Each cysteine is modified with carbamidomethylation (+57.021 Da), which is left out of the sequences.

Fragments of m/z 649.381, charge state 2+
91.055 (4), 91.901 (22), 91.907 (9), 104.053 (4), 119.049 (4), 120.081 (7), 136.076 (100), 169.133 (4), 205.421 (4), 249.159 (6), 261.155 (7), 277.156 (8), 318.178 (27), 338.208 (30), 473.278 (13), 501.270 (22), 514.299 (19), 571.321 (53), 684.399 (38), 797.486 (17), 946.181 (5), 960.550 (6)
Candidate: [-17.0265]-QILYLLGPVGGGK
Assignment confidence: very strong, 99%
Molecular formula: C62H100N14O16 | Share of listed intensity explained: 85% | Bond coverage: 7 of 12 | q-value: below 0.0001 | Order not fixed by the main ion series: Q1-L3, P8-V9, G11-K13
Peak assignments: 261.155 = y3, 318.178 = y4, 514.299 = y6, 571.321 = y7, 684.399 = y8, 797.486 = y9, 960.550 = y10, 338.208 = b3, 501.270 = b4, 473.278 = a4, 249.159 = LY-CO internal, 277.156 = LY internal, 136.076 = imm(Y)

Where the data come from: Digest: trypsin. Instrument: Q Exactive HF (fragmentation by HCD).